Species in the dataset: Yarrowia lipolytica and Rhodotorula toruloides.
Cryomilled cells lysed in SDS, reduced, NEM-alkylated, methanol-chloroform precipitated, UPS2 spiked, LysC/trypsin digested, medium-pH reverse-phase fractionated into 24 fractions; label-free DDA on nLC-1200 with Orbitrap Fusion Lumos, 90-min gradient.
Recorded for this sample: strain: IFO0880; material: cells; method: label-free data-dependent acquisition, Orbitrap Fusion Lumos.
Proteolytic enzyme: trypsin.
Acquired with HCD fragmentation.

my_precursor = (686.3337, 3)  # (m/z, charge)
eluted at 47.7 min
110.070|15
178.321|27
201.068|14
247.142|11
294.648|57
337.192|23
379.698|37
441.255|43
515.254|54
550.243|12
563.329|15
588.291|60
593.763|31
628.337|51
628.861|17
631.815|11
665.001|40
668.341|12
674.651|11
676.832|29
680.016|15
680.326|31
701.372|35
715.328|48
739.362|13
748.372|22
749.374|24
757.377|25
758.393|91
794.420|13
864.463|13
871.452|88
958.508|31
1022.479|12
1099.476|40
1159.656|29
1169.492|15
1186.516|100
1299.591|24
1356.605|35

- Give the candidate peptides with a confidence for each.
  RGVQM(ox)IGLSC(nem)NELGSHSK
Match confidence: confident, 99%

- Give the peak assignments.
  imm H at 110.07; b5++ at 294.65; b7++ at 379.70; b4+ at 441.26; y5+ at 515.25; y9++ at 550.24; b5+ at 588.29; y10++ at 593.76; y6+ at 628.34; prec-CH4SO+++ at 665.00; prec-H2O+++ at 680.33; b6+ at 701.37; b12++ at 715.33; y7-H2O+ at 739.36; y7+ at 757.38; b7+ at 758.39; b9+ at 958.51; y9+ at 1099.48; y10-NH3+ at 1169.49; y10+ at 1186.52; y11+ at 1299.59; y12+ at 1356.61

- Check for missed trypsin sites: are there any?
  Yes: after R1 (1 in all).

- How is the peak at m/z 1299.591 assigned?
  mz=1299.591; ion=y11+; description=the last 11 residues (LSCNELGSHSK), charge 1+